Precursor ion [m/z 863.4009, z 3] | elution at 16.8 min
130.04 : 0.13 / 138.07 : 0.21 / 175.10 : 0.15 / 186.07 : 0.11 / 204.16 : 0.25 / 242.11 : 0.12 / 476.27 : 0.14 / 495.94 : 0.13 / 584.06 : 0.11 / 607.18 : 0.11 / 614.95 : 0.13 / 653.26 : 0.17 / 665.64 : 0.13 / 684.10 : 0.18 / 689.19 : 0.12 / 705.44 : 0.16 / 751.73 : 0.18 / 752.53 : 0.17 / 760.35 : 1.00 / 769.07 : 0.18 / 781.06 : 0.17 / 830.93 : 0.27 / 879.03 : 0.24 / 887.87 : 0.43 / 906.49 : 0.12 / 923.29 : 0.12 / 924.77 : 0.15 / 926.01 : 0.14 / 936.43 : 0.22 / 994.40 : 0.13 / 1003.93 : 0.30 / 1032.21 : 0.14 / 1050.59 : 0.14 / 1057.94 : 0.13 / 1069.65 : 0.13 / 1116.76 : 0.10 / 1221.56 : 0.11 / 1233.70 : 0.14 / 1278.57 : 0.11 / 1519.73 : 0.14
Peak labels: 760.35 is y18^2 | 887.87 is y21^2 | 879.03 is y21-H2O^2 | 936.43 is y9 | 175.10 is y1 | 476.27 is y4 | 1519.73 is y18 | 1050.59 is y11 | 1069.65 is b11 | 994.40 is y23^2 | 584.06 is b12^2 | 1278.57 is y15 | 1221.56 is y14
Hits:
  STGQLNVNPGTPGSGGGGGGSGNTTTAER, good
Modifications: none
Share of listed intensity explained: 42%
Cleavages seen: 10 of 28
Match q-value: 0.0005
Protein match: Protein furry homolog (Fry, E9Q8I9)
Position in protein: 1955-1983
Taxon: Mus musculus
Precursor neutral mass: 2587.181 Da

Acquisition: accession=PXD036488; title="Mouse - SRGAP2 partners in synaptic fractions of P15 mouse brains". This sample is of Mus musculus origin. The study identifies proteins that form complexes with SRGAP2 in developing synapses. The peptides result from digestion with trypsin. Instrument used: Orbitrap Fusion. Fragmentation used: HCD. Fragment masses are of low resolution, good to about 0.5 m/z.